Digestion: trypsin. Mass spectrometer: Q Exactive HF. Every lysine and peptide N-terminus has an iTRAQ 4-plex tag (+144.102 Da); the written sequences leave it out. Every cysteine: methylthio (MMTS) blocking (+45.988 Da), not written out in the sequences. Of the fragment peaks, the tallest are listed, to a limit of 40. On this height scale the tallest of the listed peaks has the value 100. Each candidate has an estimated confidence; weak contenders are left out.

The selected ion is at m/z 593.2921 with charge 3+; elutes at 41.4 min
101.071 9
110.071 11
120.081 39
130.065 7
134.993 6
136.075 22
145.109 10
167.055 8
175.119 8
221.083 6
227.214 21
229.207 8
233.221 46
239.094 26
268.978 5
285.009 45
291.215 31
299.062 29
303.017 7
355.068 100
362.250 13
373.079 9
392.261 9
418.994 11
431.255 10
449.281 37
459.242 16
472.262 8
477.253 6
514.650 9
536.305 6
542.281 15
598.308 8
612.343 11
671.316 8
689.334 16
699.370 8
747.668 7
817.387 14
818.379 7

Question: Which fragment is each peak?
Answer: immonium Q at 101.07 | immonium F at 120.08 | immonium Y at 136.08 | tag ion at 145.11 | y1 at 291.22 | y2 at 392.26 | a3 at 431.26 | y3 at 449.28 | b3 at 459.24 | b4-18 at 542.28 | y4 at 612.34 | b5-18 at 671.32 | b5 at 689.33 | y5 at 699.37 | b6 at 817.39

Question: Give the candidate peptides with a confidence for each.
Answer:
1) GAWTEQFDSYGTK (99%)

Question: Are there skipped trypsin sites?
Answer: Zero.

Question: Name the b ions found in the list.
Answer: b3, b5 and b6.

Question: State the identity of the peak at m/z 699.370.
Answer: Peak m/z 699.370 -> y5: the last 5 residues (SYGTK), charge 1+.

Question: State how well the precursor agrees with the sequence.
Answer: Compared with the calculated m/z (593.2927), the error amounts to -1.0 ppm.